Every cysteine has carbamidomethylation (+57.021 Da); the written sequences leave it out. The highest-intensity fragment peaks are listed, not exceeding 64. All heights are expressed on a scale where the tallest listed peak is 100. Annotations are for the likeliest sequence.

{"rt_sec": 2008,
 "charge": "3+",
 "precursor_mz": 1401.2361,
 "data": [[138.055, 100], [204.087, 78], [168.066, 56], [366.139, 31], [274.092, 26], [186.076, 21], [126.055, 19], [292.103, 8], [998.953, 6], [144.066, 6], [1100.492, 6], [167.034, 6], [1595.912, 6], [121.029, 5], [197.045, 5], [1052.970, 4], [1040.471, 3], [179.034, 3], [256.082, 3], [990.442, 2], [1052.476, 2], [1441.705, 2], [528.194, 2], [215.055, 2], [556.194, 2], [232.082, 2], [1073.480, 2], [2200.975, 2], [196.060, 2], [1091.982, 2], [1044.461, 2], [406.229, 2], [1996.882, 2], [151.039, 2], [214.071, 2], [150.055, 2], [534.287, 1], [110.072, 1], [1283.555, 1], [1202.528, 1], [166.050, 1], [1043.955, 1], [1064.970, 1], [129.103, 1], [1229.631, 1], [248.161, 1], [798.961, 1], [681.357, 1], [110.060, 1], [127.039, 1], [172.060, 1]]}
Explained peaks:
110.072	imm H
129.103	y1-H2O
138.055	ox HexNAc fragment
144.066	ox HexNAc fragment
168.066	ox HexNAc-2H2O
186.076	ox HexNAc-H2O
204.087	ox HexNAc
248.161	y2
274.092	ox NeuAc-H2O
292.103	ox NeuAc
366.139	ox HexHexNAc
406.229	y4
528.194	ox Hex2HexNAc
534.287	y5
556.194	b5
681.357	y6
998.953	Y0(2+)
1100.492	Y1(2+)
1229.631	y10
1441.705	y12
1996.882	Y0
Top candidate: N[Glycan:HexNAc4Hex5NeuAc2]GSHCPDKFCLFQSATK
Match probability: 0.90
Modified residues: an N-glycan of composition HexNAc4Hex5NeuAc2 on N1
Mass error: +5.0 ppm
Intensity explained: 81%
Backbone bonds with an ion: 6 of 16
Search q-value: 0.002
Residues whose order the peaks leave open: N1-C5, P6-D7, K8-L11, S14-A15, T16-K17

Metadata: The biological material was derived from Equus caballus. Experimental condition: material: synovial fluid; extract: native (no depletion). Digestion was done with trypsin. The instrument was Q Exactive.